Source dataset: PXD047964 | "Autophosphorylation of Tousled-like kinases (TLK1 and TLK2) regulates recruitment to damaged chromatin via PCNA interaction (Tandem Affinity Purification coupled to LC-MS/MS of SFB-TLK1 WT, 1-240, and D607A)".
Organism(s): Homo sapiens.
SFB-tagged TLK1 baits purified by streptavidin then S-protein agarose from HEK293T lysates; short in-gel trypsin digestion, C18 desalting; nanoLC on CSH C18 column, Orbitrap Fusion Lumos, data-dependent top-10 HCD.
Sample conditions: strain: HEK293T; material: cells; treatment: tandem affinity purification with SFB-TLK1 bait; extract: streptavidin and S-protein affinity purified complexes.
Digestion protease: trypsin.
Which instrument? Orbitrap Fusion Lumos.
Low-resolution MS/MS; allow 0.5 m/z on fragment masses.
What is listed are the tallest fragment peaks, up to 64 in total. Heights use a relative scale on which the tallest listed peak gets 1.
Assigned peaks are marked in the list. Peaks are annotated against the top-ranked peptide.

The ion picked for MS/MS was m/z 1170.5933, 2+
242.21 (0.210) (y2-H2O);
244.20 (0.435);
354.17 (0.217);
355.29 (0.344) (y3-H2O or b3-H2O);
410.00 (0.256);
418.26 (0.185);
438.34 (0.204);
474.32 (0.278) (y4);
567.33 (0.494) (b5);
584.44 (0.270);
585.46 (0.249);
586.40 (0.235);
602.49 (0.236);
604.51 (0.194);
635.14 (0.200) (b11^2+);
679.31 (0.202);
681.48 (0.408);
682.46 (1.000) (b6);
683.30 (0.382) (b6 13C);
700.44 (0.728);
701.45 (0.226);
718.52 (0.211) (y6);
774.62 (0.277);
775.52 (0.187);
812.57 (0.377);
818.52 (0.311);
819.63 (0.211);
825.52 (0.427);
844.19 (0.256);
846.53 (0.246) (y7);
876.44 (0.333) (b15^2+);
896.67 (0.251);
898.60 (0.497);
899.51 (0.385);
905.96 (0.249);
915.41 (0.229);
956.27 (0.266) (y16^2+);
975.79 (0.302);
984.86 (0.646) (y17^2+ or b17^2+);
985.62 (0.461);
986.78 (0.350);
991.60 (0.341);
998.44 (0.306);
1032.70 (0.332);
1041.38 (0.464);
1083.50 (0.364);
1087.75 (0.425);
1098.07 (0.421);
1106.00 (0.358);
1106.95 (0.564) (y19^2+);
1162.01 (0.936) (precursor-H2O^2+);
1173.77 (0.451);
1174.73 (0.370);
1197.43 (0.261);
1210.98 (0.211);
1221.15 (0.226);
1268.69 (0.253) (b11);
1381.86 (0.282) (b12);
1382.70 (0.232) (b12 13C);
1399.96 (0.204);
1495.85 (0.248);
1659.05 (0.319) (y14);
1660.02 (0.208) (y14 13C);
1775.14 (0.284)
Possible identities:
  KPFGHN[+0.9840]QSQQDILQEN[+0.9840]TILK (30%)
  KPFGHNQSQ[+0.9840]QDILQEN[+0.9840]TILK (25%)
  KPFGHNQSQQ[+0.9840]DILQEN[+0.9840]TILK (20%)
  KPFGHNQ[+0.9840]SQQDILQEN[+0.9840]TILK (5%)
Precursor neutral mass: 2339.172 Da